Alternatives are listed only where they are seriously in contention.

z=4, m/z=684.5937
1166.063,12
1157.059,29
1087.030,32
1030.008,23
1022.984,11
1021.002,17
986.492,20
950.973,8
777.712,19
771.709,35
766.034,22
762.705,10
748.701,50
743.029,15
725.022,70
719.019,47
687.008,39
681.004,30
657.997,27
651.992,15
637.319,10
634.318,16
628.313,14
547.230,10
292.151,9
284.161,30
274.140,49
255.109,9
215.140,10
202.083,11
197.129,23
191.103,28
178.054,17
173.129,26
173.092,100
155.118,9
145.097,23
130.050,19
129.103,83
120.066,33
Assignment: KAAESERTEAADRVGELSASNASLTAT
Match confidence: 90%
Runners-up: none
Modifications: none | Calculated monoisotopic mass: 2734.3369 Da | Matched intensity: 59%
Labelled peaks: [(120.066, "y1"), (173.092, "y2-18"), (191.103, "y2"), (197.129, "int LT-18"), (202.083, "int SN"), (215.140, "int LT"), (274.140, "y3-18"), (292.151, "y3"), (634.318, "b18^3"), (657.997, "b19^3"), (687.008, "b20^3"), (725.022, "b21^3"), (748.701, "b22^3"), (777.712, "b23^3"), (950.973, "b18^2"), (986.492, "b19^2"), (1021.002, "b20-18^2"), (1030.008, "b20^2"), (1087.030, "b21^2"), (1157.059, "b23-18^2"), (1166.063, "b23^2")]

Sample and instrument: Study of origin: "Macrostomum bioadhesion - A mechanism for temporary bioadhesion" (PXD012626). Source organism: Macrostomum lignano. Sample conditions: strain: DV1; material: tail tissue; extract: deglycosylated. Enzymatic digestion was performed using Lys-N. These are HCD spectra acquired on Q Exactive.